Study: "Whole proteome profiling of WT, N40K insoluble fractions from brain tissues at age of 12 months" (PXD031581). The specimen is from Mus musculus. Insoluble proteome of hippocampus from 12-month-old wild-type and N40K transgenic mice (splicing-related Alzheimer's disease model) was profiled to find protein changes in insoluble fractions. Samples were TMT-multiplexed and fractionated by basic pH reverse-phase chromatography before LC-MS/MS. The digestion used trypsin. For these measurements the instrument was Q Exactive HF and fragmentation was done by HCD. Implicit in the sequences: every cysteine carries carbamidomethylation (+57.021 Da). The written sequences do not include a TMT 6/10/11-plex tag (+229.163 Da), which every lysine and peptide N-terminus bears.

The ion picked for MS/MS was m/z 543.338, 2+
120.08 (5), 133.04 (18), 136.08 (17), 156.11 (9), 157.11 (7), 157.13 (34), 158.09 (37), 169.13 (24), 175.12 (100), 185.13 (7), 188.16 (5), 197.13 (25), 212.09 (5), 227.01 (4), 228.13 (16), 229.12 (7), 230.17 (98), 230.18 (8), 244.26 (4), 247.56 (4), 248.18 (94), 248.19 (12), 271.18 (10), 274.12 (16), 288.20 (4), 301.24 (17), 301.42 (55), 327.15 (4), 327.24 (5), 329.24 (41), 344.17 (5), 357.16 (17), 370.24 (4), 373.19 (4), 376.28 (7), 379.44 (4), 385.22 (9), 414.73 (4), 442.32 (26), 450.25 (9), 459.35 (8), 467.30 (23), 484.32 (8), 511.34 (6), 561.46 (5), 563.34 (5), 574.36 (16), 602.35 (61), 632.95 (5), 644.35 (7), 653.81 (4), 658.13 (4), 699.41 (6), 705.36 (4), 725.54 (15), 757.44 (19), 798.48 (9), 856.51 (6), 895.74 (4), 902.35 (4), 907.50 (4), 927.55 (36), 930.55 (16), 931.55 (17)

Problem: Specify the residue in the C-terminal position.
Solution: R, arginine.

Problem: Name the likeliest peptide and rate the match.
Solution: VLCPVLR (prob. 99%)

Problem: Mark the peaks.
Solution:
- 175.12: y1
- 288.20: y2
- 484.32: y4
- 644.35: y5
- 757.44: y6
- 329.24: b1
- 442.32: b2
- 602.35: b3
- 699.41: b4
- 798.48: b5
- 157.11: y1-H2O
- 158.09: y1-NH3
- 271.18: y2-NH3
- 370.24: y3-NH3
- 467.30: y4-NH3
- 301.24: a1
- 574.36: a3
- 357.16: internal CPV
- 133.04: imm. C(cam)
- 230.17: whole tag

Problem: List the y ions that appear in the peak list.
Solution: y1, y2, y4, y5 and y6.